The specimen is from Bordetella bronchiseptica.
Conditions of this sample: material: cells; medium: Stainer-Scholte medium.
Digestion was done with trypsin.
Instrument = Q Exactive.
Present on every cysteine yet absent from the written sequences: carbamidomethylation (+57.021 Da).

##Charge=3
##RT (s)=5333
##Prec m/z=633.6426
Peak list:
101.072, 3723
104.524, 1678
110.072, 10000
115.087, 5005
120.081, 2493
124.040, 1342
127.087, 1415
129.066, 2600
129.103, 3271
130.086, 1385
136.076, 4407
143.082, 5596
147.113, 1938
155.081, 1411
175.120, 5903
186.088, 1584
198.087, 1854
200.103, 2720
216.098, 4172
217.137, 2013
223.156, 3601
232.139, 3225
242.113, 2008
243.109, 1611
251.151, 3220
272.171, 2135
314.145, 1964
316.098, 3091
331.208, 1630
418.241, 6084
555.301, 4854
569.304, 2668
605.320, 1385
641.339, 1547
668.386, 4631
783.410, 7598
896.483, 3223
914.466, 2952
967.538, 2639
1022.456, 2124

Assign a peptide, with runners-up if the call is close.
AAGSQGM[Oxidation]AGGQAIDLHSVGR - near certain, 99%

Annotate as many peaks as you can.
imm. Q = 101.072; imm. H = 110.072; a2 = 115.087; internal AG = 129.066; b2 = 143.082; y1 = 175.120; internal QG = 186.088; internal SQ-18 = 198.087; b3 = 200.103; internal SQ = 216.098; internal LH-28 = 223.156; y2 = 232.139; internal GGQ = 243.109; internal LH = 251.151; internal AGGQ = 314.145; y3 = 331.208; y4 = 418.241; y5 = 555.301; y12^2 = 605.320; y6 = 668.386; y7 = 783.410; y8 = 896.483; y9 = 967.538